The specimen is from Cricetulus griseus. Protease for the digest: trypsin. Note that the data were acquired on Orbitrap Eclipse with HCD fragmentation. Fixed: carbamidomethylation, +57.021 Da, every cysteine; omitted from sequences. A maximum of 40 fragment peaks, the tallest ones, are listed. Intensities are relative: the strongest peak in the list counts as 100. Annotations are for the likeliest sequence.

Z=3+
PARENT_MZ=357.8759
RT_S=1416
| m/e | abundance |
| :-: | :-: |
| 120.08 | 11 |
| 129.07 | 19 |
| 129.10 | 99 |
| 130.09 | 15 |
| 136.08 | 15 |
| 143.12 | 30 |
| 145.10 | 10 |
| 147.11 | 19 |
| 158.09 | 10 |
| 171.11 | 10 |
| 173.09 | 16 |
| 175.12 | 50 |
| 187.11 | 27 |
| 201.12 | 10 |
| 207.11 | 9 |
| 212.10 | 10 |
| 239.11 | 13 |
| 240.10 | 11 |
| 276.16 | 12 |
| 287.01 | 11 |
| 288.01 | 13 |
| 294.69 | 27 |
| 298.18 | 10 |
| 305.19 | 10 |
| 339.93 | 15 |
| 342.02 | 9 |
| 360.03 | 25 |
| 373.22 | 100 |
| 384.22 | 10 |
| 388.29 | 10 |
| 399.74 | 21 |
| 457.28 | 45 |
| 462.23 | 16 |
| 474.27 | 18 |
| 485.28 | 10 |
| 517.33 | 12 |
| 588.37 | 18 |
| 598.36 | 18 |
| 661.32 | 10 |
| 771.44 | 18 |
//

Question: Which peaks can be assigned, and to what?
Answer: 175.12 -> y1+; 276.16 -> y2+; 373.22 -> y3+; 187.11 -> y3++; 474.27 -> y4+; 771.44 -> y7+; 173.09 -> b2+; 485.28 -> b5+; 598.36 -> b6+; 158.09 -> y1-NH3+; 145.10 -> a2+; 298.18 -> int PSL

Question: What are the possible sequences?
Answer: ATKPSLTPTR (99%)

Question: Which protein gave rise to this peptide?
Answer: Probable RNA-binding protein 19 (Rbm19, G3GU41), residues 805 to 814.

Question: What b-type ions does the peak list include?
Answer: b2, b5 and b6.

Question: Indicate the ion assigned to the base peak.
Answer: The peak at m/z 373.22 is the ion y3+, which here means the last 3 residues (PTR), charge 1+.

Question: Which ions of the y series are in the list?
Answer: y1, y2, y3, y4 and y7.